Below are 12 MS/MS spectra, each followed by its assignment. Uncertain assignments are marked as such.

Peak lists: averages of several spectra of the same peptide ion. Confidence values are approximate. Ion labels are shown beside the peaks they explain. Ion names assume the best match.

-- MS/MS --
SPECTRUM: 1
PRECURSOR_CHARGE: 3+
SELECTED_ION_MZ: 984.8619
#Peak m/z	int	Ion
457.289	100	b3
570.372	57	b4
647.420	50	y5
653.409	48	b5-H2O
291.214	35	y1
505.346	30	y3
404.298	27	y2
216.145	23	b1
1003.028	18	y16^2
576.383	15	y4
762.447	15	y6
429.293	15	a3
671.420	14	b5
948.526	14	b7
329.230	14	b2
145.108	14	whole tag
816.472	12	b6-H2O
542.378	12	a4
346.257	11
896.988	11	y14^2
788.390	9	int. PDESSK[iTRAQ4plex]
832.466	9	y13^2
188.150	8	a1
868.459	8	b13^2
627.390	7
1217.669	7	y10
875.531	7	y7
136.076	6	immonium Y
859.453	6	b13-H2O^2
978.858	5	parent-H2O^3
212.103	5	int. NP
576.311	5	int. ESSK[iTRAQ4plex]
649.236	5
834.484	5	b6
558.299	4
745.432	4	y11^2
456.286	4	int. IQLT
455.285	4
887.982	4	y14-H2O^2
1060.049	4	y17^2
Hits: {"[iTRAQ4plex]-AIQLTYNPDESSK[iTRAQ4plex]PNMIDAATLK[iTRAQ4plex]": "99%"}
Explained intensity: 95%
Cleavages seen: 18 of 22

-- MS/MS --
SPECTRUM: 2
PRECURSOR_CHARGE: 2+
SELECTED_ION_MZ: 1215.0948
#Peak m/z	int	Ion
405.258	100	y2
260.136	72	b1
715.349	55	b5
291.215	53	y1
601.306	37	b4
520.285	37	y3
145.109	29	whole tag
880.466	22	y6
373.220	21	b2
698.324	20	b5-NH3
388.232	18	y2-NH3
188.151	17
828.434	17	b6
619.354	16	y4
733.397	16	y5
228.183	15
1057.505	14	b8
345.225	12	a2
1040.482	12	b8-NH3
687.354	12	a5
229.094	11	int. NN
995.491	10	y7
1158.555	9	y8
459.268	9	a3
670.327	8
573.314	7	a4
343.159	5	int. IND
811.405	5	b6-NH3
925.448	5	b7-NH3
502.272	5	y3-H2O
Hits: {"[iTRAQ4plex]-DINNNINDLTYDFNVDNK[iTRAQ4plex]": "99%"}
Explained intensity: 94%
Cleavages seen: 14 of 17

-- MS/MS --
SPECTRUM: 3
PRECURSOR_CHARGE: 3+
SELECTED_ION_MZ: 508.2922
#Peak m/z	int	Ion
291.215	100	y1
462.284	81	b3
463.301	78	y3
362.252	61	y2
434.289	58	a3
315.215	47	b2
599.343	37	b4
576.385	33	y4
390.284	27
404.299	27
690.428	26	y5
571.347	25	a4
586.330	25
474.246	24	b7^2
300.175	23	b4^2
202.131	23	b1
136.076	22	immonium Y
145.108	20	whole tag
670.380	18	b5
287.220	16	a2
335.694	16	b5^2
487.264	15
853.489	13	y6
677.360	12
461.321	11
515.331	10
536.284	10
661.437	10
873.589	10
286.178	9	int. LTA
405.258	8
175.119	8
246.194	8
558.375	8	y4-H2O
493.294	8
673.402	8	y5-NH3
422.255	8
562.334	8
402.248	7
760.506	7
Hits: {"[iTRAQ4plex]-GLFHAYNLTAK[iTRAQ4plex]": "99%"}
Explained intensity: 77%
Cleavages seen: 10 of 10

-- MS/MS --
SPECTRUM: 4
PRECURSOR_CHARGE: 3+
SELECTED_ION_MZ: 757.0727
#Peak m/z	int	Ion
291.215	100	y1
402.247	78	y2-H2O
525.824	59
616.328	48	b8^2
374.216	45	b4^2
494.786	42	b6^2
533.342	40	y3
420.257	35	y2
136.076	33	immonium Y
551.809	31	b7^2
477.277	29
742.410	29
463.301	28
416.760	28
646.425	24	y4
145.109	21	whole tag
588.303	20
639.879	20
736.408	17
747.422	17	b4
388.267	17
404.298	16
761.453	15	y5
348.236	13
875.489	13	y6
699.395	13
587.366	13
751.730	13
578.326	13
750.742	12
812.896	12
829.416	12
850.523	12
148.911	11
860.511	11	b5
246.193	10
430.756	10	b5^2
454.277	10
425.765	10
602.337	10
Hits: {"[iTRAQ4plex]-DK[iTRAQ4plex]TNIQNEYNDLLEK[iTRAQ4plex]": "99%"}
Explained intensity: 57%
Cleavages seen: 11 of 14
From protein: Protein PFC0760c (PFC0760c, O77384)
Position in protein: 1749-1763
Taxon: Plasmodium falciparum

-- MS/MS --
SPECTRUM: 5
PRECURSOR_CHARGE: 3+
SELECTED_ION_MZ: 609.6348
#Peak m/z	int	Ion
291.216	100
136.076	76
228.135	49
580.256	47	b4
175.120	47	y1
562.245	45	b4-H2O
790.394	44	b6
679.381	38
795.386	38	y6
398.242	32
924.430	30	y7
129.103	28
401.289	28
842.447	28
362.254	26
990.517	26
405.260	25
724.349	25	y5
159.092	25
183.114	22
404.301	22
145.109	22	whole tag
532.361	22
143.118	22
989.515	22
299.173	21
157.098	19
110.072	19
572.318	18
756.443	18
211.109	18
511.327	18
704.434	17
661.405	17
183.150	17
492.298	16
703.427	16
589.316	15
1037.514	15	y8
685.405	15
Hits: {"[iTRAQ4plex]-C[Carbamidomethyl]STSPLLEAC[Carbamidomethyl]EFLR": "90%"}
Explained intensity: 27%
Cleavages seen: 6 of 13

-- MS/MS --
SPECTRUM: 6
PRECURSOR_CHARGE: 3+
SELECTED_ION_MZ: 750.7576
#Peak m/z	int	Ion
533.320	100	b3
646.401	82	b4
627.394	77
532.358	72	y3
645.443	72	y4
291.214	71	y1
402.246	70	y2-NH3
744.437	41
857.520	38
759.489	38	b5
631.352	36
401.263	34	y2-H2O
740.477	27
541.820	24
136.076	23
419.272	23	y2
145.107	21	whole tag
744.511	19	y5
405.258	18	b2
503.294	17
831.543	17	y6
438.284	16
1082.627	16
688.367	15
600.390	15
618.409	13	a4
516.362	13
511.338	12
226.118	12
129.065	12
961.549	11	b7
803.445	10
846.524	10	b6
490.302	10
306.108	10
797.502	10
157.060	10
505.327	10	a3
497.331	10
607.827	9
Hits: {"[iTRAQ4plex]-FIQLLSDQSDQSVLIQK[iTRAQ4plex]": "99%"}
Explained intensity: 59%
Cleavages seen: 12 of 16

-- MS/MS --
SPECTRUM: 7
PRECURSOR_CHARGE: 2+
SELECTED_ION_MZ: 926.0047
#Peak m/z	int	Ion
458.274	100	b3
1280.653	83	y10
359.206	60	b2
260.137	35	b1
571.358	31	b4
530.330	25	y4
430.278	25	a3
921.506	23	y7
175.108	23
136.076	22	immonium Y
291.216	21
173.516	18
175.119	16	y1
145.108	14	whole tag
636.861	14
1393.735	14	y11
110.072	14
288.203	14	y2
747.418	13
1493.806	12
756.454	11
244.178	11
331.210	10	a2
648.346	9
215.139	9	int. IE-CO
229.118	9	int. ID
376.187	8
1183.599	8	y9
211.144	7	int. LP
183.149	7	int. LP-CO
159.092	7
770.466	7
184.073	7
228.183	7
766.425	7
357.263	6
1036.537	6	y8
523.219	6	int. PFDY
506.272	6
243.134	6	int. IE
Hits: {"[iTRAQ4plex]-DVVLPFDYIDIEIR": "99%"}
Explained intensity: 73%
Cleavages seen: 10 of 13

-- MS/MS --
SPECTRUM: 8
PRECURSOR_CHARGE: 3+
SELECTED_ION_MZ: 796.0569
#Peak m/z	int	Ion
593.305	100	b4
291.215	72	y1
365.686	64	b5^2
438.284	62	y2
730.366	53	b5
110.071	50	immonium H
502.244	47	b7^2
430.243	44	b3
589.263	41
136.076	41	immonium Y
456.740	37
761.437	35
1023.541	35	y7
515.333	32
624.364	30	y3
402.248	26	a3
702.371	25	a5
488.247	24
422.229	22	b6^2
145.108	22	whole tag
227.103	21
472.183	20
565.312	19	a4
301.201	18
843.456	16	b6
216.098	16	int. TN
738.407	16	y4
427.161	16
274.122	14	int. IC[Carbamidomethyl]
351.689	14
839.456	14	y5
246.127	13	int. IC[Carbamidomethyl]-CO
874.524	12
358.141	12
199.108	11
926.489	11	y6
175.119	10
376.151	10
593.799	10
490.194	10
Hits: {"[iTRAQ4plex]-DGLYHIC[Carbamidomethyl]ISC[Carbamidomethyl]PSTNWFK[iTRAQ4plex]": "99%"}
Explained intensity: 71%
Cleavages seen: 12 of 16

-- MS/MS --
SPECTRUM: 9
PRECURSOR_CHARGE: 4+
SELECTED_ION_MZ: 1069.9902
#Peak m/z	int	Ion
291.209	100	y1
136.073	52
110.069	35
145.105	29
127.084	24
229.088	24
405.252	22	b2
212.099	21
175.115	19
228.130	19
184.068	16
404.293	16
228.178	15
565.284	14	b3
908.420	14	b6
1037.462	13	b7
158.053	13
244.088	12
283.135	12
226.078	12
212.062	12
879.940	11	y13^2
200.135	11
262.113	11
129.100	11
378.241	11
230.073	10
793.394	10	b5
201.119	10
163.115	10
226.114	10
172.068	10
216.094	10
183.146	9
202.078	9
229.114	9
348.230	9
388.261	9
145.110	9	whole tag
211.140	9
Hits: {"[iTRAQ4plex]-FLC[Carbamidomethyl]IDDEFNFENNVQNEMDQNNERDEPTVERK[iTRAQ4plex]": "60%"}

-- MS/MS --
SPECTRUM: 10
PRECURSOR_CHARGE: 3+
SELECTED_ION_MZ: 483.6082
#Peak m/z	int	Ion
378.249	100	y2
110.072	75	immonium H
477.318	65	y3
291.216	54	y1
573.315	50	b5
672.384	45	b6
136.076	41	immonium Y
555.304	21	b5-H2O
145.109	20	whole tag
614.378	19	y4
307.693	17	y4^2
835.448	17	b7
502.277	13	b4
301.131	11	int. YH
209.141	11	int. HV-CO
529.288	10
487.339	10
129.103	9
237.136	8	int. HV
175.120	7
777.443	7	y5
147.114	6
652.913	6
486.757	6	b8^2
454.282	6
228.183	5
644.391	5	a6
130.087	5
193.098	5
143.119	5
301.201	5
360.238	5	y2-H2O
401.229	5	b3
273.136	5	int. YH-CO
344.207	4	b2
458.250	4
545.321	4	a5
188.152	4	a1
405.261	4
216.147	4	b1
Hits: {"[iTRAQ4plex]-AQGTAVYHVSK[iTRAQ4plex]": "99%"}
Explained intensity: 88%
Cleavages seen: 10 of 10

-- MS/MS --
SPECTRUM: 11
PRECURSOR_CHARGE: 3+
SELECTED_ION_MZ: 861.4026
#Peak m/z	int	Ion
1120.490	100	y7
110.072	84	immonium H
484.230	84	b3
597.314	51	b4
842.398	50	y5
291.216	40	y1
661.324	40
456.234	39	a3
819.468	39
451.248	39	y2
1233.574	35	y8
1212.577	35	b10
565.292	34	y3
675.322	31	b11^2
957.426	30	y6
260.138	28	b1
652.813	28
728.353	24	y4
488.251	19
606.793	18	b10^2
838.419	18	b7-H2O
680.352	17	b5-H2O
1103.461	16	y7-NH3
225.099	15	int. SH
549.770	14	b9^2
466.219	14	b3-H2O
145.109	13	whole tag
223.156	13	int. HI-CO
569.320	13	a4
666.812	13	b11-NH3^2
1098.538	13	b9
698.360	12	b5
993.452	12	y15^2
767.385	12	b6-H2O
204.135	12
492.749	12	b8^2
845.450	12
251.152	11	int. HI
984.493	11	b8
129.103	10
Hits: {"[iTRAQ4plex]-DSHITSAQNNHIYDNYNC[Carbamidomethyl]K[iTRAQ4plex]": "99%"}
Explained intensity: 86%
Cleavages seen: 15 of 18

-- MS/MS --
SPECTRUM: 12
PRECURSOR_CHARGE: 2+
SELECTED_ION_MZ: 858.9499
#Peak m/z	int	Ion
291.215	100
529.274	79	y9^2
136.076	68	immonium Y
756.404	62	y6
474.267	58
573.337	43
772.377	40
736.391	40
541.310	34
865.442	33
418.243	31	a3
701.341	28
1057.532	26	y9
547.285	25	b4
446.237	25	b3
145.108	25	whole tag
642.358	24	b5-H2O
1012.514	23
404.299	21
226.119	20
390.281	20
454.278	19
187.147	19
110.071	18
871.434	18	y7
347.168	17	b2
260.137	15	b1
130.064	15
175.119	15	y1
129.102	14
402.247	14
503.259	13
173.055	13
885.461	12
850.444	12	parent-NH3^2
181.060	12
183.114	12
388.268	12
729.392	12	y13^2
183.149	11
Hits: {"[iTRAQ4plex]-DSVTISVDGVVYYR": "99%"}
Explained intensity: 41%
Cleavages seen: 8 of 13

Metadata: The biological material was derived from Plasmodium falciparum. Fragmentation was carried out by HCD.